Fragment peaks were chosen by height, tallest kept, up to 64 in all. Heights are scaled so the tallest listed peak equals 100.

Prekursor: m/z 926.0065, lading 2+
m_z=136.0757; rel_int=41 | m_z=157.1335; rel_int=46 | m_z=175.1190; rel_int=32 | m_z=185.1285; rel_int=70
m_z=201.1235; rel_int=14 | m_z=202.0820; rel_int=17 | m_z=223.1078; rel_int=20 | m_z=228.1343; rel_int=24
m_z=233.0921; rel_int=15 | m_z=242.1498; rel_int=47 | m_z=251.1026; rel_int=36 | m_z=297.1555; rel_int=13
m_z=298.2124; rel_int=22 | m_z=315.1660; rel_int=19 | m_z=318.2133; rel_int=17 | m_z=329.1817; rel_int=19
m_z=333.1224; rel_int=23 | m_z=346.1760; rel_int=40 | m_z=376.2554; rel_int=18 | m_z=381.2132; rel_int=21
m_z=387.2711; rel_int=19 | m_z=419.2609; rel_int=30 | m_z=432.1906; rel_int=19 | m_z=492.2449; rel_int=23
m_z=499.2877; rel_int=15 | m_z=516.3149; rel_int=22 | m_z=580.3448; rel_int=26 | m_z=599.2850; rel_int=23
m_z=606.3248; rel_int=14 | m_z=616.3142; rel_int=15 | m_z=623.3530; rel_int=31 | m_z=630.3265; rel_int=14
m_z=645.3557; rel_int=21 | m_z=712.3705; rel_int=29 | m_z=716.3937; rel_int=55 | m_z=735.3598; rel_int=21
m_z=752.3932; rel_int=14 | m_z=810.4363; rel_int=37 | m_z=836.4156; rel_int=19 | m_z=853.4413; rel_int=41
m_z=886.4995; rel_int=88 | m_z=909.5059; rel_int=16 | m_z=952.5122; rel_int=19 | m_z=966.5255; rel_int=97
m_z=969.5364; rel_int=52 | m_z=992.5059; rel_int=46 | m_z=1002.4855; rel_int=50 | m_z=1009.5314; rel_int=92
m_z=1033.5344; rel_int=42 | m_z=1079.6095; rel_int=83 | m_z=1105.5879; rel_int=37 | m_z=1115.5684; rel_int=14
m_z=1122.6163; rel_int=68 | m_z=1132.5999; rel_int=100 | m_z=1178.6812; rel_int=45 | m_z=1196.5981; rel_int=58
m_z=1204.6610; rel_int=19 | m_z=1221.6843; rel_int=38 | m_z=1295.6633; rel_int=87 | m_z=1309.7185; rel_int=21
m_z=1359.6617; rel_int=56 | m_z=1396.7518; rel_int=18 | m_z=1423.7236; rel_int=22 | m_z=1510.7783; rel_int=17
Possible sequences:
- ALLNSMVIGVTEGFTK(+43.01)K - 0.80
- ALLNSMVIGVTEGFTKK(+43.01) - 0.10
Precursor neutral mass: 1849.998 Da
What each peak is for the first candidate: y2+ 318.2133, y3+ 419.2609, y5+ 623.3530, y6+ 752.3932, y7+ 853.4413, y8+ 952.5122, y9+ 1009.5314, y10+ 1122.6163, y11+ 1221.6843, b2+ 185.1285, b3+ 298.2124, b5+ 499.2877, b6+ 630.3265, y5-NH3+ 606.3248, y7-NH3+ 836.4156, y9-NH3+ 992.5059, y10-NH3+ 1105.5879, y11-NH3+ 1204.6610, b7-NH3+ 712.3705, a2+ 157.1335, LNS-H2O internal 297.1555, LNS internal 315.1660, NSM internal 333.1224, NSMV internal 432.1906

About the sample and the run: The digestion used trypsin. Fragmentation by HCD; spectra measured on Q Exactive HF.